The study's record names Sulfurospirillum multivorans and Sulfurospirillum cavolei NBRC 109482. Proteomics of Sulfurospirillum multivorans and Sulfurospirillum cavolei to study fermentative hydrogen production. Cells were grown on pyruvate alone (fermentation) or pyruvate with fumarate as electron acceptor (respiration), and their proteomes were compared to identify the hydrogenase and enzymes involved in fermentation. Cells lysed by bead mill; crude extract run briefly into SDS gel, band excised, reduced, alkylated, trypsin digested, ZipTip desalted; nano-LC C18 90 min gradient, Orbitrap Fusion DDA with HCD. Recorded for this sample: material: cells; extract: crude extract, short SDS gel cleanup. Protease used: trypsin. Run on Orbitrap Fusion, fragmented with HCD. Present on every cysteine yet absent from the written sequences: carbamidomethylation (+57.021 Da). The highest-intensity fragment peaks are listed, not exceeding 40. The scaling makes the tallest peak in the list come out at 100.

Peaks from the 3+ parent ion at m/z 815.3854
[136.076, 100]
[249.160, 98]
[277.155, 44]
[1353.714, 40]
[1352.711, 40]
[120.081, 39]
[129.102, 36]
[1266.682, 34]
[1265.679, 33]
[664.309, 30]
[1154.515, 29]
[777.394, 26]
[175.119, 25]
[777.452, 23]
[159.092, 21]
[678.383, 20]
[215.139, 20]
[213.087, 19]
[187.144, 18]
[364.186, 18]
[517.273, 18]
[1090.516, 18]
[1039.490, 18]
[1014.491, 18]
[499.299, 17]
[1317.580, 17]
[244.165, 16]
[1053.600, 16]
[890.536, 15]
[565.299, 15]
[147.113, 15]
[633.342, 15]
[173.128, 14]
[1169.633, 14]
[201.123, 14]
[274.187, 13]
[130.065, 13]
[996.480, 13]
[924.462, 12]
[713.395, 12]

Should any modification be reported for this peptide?
Yes, it has oxidation on M16.

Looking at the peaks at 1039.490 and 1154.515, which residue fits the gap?
Gap: 115.025 | Match: aspartate (D) | Residue mass: 115.027

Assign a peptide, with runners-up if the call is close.
ITGKEPDWSLYDDFLM[Oxidation]NEVR (confidence 0.99)

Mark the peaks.
120.08 (immonium F), 136.08 (immonium Y), 159.09 (immonium W), 173.13 (internal-SL-28), 175.12 (y1), 187.14 (a2), 201.12 (internal-SL), 213.09 (internal-PD), 215.14 (b2), 244.17 (a3), 249.16 (internal-LY-28), 274.19 (y2), 277.16 (internal-LY), 364.19 (internal-SLY), 517.27 (y4), 664.31 (y5), 713.40 (y6-64), 777.39 (y6), 924.46 (y7), 996.48 (b9-18), 1014.49 (b9), 1039.49 (y8), 1090.52 (y9-64), 1154.52 (y9), 1317.58 (y10)

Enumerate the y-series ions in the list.
y1, y2, y4, y5, y6, y7, y8, y9 and y10.

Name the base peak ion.
m/z 136.076 is immonium Y: the immonium ion of tyrosine.

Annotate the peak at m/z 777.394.
Ion y6 is the peak at m/z 777.394: the last 6 residues (LMNEVR), charge 1+.